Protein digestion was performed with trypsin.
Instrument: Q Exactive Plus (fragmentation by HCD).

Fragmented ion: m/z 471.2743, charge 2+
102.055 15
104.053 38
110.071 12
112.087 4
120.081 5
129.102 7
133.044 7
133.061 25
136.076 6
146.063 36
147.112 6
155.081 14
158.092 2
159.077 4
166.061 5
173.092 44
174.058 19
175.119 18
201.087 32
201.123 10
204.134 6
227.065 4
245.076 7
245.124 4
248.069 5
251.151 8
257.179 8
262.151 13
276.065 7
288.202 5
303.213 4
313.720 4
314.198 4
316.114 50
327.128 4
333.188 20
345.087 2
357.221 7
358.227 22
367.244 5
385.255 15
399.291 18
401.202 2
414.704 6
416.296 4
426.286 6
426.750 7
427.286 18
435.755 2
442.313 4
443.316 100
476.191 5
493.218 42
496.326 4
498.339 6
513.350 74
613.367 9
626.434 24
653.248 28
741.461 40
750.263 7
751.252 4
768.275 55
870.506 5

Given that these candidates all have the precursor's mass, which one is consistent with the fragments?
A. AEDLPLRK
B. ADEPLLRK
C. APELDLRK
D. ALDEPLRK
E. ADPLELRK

A; AEDLPLRK.

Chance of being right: 99%
Peak identities:
y4 513.350
b3 316.114
a2 173.092
y6 741.461
b2 201.087
y5 626.434
imm E 102.055
y4++ 257.179
y1-H2O 129.102
y7-H2O++ 426.750
y1 147.112
int. PLR 367.244
y7 870.506
y4-NH3 496.326
y3 416.296
y2 303.213
y5++ 313.720
imm R-NH3 112.087
y7++ 435.755